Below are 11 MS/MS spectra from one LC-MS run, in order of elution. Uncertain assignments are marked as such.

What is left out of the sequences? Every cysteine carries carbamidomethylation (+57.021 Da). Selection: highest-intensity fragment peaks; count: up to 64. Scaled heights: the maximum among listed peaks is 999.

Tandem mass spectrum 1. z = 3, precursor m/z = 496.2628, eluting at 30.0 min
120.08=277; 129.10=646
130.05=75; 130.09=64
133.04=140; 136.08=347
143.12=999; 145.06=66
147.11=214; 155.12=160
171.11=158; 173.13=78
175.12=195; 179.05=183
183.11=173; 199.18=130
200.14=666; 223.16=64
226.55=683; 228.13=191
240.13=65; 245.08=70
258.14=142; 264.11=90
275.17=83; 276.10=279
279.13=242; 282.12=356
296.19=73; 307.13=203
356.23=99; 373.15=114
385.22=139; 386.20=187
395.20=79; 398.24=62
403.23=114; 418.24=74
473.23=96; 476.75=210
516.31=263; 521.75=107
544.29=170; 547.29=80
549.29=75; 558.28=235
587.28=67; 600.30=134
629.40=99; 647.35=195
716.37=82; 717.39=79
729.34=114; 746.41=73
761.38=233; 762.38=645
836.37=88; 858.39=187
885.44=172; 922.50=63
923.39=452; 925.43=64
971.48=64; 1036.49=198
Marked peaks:
y1 +K	147.11
y2 +Q	275.17
y3 +Q	403.23
y4 +I	516.31
y5 +L	629.40
b3 +KLN	356.23
b5 +ED	600.30
b6 +E	729.34
b7 +E	858.39
y1-H2O	129.10
y1-NH3	130.09
y2-NH3	258.14
y3-H2O	385.22
y3-NH3	386.20
Proposed sequence: KLNEDEELIQQK - probable, 90%

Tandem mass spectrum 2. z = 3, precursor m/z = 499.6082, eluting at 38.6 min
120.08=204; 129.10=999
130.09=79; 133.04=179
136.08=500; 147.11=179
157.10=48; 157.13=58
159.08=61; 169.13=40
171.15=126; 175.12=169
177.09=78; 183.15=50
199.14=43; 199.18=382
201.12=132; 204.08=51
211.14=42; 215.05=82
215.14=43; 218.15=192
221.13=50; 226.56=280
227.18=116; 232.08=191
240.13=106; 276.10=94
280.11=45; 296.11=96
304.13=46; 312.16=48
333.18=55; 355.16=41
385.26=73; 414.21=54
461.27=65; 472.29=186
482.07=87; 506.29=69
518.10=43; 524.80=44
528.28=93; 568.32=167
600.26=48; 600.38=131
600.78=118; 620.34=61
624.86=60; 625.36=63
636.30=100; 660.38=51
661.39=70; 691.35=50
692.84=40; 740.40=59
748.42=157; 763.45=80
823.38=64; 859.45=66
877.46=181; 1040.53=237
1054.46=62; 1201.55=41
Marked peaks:
y1 +R	175.12
y3 +PI	385.26
y4 +S	472.29
y5 +K	600.38
y6 +Y	763.45
y8(2+) +TF	506.29
y10(2+) +DI	620.34
b2-H2O	240.13
b3-H2O	355.16
imm(F)	120.08
imm(Y)	136.08
Proposed sequence: EKDITFYKSPIR - secure, 99%
Probably mixed in: ILACYESSLKDAK (3+), giving y1 147.11, y2 218.15, b2 227.18, y3 333.18, y6 661.39, y7 748.42, y8 877.46, y9 1040.53

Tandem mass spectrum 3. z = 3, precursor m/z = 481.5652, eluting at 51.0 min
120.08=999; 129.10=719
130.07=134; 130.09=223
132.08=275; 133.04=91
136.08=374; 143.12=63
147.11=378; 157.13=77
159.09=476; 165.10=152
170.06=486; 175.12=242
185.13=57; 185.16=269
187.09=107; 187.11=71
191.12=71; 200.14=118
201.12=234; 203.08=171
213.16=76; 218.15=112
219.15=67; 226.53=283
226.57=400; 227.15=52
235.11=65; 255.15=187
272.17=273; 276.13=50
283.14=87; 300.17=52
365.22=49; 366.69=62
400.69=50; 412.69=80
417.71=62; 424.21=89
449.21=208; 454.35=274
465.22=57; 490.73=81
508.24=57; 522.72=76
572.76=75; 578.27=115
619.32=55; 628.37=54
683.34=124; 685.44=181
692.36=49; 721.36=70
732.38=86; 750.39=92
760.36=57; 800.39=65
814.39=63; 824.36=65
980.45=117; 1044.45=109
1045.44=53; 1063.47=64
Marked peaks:
y1 +K	147.11
y2 +A	218.15
y3 +F	365.22
y6 +CM[+15.9949]K	800.39
y6(2+)	400.69
y7(2+) +E	465.22
y8 +D	1044.45
y8(2+)	522.72
b2 +WL	300.17
y1-H2O	129.10
y1-NH3	130.09
y2-H2O	200.14
y2-NH3	201.12
y8-CH4SO	980.45
y8-CH4SO(2+)	490.73
a2	272.17
imm(F)	120.08
imm(C(cam))	133.04
imm(W)	159.09
Proposed sequence: WLVDECM[+15.9949]KFAK - secure, 99%

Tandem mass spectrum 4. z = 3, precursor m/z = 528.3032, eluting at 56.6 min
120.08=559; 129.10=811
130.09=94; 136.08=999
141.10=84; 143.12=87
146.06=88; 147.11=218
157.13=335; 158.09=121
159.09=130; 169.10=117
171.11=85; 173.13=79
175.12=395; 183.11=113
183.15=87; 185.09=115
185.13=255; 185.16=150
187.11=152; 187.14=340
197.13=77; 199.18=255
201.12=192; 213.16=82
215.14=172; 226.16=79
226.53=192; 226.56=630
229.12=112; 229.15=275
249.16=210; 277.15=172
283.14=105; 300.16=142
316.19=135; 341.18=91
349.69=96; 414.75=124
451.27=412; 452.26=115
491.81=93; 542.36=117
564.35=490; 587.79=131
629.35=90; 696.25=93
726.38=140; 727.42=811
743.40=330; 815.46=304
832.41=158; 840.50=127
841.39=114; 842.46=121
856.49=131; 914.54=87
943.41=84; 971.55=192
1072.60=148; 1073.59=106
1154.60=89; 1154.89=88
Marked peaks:
y1 +R	175.12
y3 +YI	451.27
y4 +I	564.35
y5 +Y	727.42
y6 +I	840.50
b2(2+) +KK	129.10
b6	629.35
b7 +N	743.40
b8 +I	856.49
y1-NH3	158.09
b7-NH3	726.38
imm(Y)	136.08
Proposed sequence: KKDSLGNIYIYIR - secure, 99%

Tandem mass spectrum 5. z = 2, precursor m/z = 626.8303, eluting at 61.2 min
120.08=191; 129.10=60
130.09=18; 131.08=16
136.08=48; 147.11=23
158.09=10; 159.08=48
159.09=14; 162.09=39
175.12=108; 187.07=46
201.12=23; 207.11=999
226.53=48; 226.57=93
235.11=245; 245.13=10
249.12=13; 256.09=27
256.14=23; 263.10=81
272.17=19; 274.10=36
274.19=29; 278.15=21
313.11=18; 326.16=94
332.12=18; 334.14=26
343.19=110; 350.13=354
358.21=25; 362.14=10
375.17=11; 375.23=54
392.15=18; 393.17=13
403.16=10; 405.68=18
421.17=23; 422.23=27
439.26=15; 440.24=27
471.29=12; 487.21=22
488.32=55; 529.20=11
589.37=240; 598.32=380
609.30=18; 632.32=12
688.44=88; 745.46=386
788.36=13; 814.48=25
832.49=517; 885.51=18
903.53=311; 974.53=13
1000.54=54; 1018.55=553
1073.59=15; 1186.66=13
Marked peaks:
y1 +R	175.12
y2 +V	274.19
y3 +T	375.23
y4 +L	488.32
y5 +T	589.37
y6 +V	688.44
y7 +G	745.46
y8 +S	832.49
y9 +A	903.53
y10 +D	1018.55
b2 +SF	235.11
b3 +D	350.13
b4 +A	421.17
y1-NH3	158.09
y3-NH3	358.21
y4-NH3	471.29
y8-H2O	814.48
y9-H2O	885.51
y10-H2O	1000.54
b3-H2O	332.12
b4-H2O	403.16
a2	207.11
internal AS-CO	131.08
internal AS	159.08
internal DA	187.07
internal VT	201.12
internal DAS-H2O	256.09
internal FD	263.10
internal DAS	274.10
internal FDA	334.14
imm(F)	120.08
Proposed sequence: SFDASGVTLTVR - secure, 99%

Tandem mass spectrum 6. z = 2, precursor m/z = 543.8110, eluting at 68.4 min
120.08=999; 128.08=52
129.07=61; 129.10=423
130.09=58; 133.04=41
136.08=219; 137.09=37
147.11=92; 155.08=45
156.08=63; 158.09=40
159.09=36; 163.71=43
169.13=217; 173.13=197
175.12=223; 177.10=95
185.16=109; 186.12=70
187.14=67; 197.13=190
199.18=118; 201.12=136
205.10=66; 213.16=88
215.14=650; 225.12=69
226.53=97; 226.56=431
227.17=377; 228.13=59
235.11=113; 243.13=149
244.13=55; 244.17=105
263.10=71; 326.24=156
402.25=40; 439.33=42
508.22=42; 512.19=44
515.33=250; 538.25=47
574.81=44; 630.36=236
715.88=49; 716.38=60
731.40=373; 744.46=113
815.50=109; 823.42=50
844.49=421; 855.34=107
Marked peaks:
y1 +R	175.12
y3 +NL	402.25
y4 +L	515.33
y5 +D	630.36
y6 +T	731.40
y7 +L	844.49
b2 +EI	243.13
y1-NH3	158.09
b2-H2O	225.12
a2	215.14
Proposed sequence: EILTDLNLR - secure, 99%

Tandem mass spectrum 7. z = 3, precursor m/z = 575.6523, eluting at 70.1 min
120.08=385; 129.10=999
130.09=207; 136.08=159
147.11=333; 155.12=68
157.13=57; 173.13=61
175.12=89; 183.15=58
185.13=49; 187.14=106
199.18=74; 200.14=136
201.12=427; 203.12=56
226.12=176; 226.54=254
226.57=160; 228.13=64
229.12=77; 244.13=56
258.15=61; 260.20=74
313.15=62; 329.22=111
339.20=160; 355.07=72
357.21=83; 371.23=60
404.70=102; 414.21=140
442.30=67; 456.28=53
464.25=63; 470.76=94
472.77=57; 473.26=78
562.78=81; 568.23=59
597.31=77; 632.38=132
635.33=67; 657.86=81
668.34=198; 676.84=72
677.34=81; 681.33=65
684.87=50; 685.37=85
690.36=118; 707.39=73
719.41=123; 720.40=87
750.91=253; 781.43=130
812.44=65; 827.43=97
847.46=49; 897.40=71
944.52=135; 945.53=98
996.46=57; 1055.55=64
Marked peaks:
y1 +K	147.11
y5	632.38
y6 +S	719.41
y7 +Q	847.46
y8 +P	944.52
y8(2+)	472.77
b5	597.31
b6 +A	668.34
b7 +L	781.43
y1-H2O	129.10
y1-NH3	130.09
y8-NH3(2+)	464.25
internal PQS	313.15
internal LPQ	339.20
imm(F)	120.08
imm(Y)	136.08
Proposed sequence: KGTFYALPQSPQLFK - secure, 99%

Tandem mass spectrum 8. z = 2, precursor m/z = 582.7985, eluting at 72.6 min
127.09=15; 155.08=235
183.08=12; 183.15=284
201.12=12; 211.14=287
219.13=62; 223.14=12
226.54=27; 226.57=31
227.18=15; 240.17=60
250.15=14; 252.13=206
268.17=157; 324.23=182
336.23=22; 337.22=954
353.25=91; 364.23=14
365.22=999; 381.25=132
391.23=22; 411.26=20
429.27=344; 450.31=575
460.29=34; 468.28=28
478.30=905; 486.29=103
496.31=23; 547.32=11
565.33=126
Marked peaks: -
Proposed sequence: GDVDNLGSIFK - uncertain, 60%

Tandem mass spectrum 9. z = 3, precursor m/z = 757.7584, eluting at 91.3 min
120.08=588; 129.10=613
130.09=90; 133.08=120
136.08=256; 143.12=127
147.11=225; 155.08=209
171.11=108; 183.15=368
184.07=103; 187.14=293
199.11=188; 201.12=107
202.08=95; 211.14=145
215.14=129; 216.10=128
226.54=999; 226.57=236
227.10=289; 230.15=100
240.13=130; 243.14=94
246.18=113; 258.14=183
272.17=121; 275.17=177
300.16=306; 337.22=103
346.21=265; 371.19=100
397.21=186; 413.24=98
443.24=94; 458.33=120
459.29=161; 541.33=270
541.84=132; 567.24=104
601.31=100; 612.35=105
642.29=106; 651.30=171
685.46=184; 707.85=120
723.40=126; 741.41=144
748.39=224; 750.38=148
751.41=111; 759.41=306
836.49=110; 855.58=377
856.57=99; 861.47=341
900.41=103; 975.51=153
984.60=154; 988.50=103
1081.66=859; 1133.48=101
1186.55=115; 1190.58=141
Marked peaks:
y1 +K	147.11
y2 +V	246.18
y4 +VL	458.33
y6 +VQ	685.46
y8 +GI	855.58
y9 +E	984.60
y10 +P	1081.66
y10(2+)	541.33
b2 +TK	230.15
b5 +LEE	601.31
b6 +F	748.39
b7 +I	861.47
b8 +N	975.51
y1-H2O	129.10
y1-NH3	130.09
internal EGI	300.16
internal PEGI	397.21
imm(F)	120.08
Proposed sequence: TKLEEFINSQPEGIVQVLVK - secure, 99%

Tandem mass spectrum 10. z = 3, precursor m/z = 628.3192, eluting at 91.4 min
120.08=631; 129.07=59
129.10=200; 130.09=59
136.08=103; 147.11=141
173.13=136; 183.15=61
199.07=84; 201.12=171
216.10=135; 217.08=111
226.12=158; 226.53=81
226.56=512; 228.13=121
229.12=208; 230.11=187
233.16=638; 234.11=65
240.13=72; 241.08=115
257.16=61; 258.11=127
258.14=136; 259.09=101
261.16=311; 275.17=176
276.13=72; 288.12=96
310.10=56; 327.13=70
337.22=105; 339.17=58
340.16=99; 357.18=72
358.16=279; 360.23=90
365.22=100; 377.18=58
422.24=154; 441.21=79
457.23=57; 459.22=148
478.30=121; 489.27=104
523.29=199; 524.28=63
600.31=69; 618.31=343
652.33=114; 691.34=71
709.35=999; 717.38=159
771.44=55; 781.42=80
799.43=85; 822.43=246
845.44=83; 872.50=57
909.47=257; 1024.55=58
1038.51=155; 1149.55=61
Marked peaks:
y1 +K	147.11
y2 +Q	275.17
y3 +F	422.24
y4 +T	523.29
y5 +E	652.33
y6 +G	709.35
y7 +I	822.43
y8 +S	909.47
y9 +E	1038.51
b2 +FI	261.16
b3 +V	360.23
b4 +E	489.27
b5 +E	618.31
b6 +V	717.38
b7 +Q	845.44
y1-H2O	129.10
y1-NH3	130.09
y2-H2O	257.16
y2-NH3	258.14
y6-H2O	691.34
y10-NH3	1149.55
b5-H2O	600.31
a2	233.16
internal SI-CO	173.13
internal ES-H2O	199.07
internal SI	201.12
internal ES	217.08
internal VQ	228.13
internal VE	229.12
internal QE-CO	230.11
internal QE	258.11
internal FQ	276.13
internal GET	288.12
internal EVQ-H2O	339.17
internal EVQ	357.18
internal VEE	358.16
internal TFQ	377.18
internal VEEV	457.23
imm(F)	120.08
Proposed sequence: FIVEEVQESIGETFQK - secure, 99%

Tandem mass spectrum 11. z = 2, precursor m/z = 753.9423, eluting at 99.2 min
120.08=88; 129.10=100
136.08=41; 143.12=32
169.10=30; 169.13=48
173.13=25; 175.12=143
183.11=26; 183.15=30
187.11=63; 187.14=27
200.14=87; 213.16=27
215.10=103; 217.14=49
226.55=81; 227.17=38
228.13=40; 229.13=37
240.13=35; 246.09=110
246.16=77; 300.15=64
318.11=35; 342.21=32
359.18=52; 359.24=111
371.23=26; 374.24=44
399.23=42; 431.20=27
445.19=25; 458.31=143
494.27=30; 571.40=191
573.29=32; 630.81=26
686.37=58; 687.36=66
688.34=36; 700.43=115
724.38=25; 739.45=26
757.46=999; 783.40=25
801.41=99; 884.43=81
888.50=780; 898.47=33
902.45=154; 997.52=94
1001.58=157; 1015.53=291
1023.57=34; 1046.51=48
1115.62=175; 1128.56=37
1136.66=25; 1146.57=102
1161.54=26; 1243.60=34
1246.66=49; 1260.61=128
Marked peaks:
y6	724.38
y9 +SLV	1023.57
y10 +L	1136.66
b4	371.23
y1-H2O	129.10
a2	143.12
imm(F)	120.08
Proposed sequence: LGTVLSLVTESIFK - uncertain, 60%

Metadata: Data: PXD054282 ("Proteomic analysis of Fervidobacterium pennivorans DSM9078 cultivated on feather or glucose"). Source species: Fervidobacterium pennivorans DSM 9078. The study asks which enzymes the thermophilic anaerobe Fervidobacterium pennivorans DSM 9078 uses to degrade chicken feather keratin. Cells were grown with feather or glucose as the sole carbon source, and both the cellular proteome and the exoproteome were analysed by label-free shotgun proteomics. Proteins were extracted by bead-beating, briefly run into SDS-PAGE as a single band, alkylated and digested with trypsin. Peptides were analysed on an Orbitrap Exploris 480 in data-dependent mode and quantified by spectral counting. Experimental condition: strain: DSM 9078; genome: CP003260. Digestion enzyme: trypsin. Mass spectrometer: Orbitrap Exploris 480.